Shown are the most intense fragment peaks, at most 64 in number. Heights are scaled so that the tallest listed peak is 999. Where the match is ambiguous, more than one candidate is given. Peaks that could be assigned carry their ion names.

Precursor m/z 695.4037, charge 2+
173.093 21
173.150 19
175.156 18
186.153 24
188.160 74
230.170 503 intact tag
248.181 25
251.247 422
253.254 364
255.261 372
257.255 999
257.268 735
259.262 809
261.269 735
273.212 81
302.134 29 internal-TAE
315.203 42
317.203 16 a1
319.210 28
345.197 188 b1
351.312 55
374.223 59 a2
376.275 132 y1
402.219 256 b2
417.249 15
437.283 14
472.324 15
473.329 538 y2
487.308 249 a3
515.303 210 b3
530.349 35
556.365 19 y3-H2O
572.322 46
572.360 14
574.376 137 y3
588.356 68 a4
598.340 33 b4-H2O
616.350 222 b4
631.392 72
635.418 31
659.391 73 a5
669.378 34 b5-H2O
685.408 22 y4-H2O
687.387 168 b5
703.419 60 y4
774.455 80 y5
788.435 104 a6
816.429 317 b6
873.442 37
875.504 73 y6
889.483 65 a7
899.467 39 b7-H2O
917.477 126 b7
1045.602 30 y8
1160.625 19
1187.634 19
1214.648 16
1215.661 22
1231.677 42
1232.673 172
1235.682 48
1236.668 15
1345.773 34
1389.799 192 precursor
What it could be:
* [+229.1629]-DGITAETPK[+229.1629] [confident]
Mods: a TMT 6/10/11-plex tag on the N-terminus and a TMT 6/10/11-plex tag on K9
Calculated monoisotopic mass: 1388.7917 Da
Mass error: +0.8 ppm
Share of listed intensity explained: 42%
Cleavages seen: 8 of 8
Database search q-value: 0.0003
From protein: Vitellogenin domain-containing protein (MGAL_10B068583, A0A8B6DJL7)
Location: 200-208
Species: Mytilus galloprovincialis
Order taken from the database: none

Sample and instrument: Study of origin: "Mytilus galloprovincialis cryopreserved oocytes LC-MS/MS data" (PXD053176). The analysed material came from Mytilus galloprovincialis. Experimental condition: material: oocytes; multiplexed conditions: seawater control, DMSO 1.5 M, ethylene glycol 1.5 M, each cryoprotectant with flash freezing or monitored slow freezing; fraction: 3. Proteins were cut into peptides with trypsin. Which instrument? LTQ Orbitrap Elite.